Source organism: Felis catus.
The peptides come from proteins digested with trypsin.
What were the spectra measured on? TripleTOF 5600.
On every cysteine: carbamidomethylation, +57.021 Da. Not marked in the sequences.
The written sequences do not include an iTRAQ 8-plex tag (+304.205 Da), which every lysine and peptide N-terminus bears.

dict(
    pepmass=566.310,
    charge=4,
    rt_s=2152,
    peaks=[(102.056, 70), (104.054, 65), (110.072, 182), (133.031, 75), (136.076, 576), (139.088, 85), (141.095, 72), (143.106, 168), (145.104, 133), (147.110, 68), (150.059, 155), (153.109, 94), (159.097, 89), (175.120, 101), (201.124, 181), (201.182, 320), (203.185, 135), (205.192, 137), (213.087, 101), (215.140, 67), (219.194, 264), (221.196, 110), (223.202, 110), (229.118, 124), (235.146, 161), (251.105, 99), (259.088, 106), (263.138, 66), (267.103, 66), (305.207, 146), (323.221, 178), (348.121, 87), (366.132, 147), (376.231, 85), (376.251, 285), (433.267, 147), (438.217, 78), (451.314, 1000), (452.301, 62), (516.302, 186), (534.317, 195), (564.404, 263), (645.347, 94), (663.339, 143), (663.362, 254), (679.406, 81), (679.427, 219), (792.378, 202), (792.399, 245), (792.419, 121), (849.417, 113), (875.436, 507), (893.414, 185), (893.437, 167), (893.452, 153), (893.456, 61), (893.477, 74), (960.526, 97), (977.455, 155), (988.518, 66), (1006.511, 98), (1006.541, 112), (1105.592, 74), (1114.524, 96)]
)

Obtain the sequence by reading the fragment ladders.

The neutral mass calculated from the precursor m/z 566.310 and charge 4+ is 2261.211 Da.

y ions, from the C-terminus, starting at water plus a proton (19.018):
y1 451.314: +432.296 = K(+304.21)
y2 564.404: +113.090 = L/I
y3 679.427: +115.023 = D
Last y -> MH+ (whole peptide): 1582.79 = a gap (residues unknown)

b-ion series, N-terminus onward, starting at 1.007 (a proton):
b1 376.251: +375.244 = A with the terminal +304.21
b2 433.267: +57.016 = G
b3 534.317: +101.050 = T
b4 663.362: +129.045 = E
b5 792.399: +129.037 = E
b6 893.452: +101.053 = T
b7 1006.541: +113.089 = L/I
b8 1105.592: +99.051 = V

Between the cleavages of b 1105.592 and y 679.427, by the precursor mass: 478.21 = a gap (residues unknown)

Combined: AGTEETLV{478.21}DLK. These steps give only the mass of each gap. I and L are not distinguished.

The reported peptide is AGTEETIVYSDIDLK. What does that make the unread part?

478.21: YSDI, 478.206 by calculation
Its calculated mass is 2261.225 Da, and the precursor gives 2261.211.

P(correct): 0.99
Labelled peaks:
m/z 102.056: E immonium
m/z 136.076: Y immonium
m/z 201.124: internal DI-28
m/z 215.140: internal TI
m/z 229.118: internal DI
m/z 263.138: internal VY
m/z 348.121: internal YSD-18
m/z 366.132: internal YSD
m/z 376.251: b1
m/z 433.267: b2
m/z 451.314: y1
m/z 516.302: b3-18
m/z 534.317: b3
m/z 564.404: y2
m/z 645.347: b4-18
m/z 663.362: b4
m/z 679.427: y3
m/z 792.399: b5
m/z 875.436: b6-18
m/z 893.452: b6
m/z 988.518: b7-18
m/z 1006.541: b7
m/z 1105.592: b8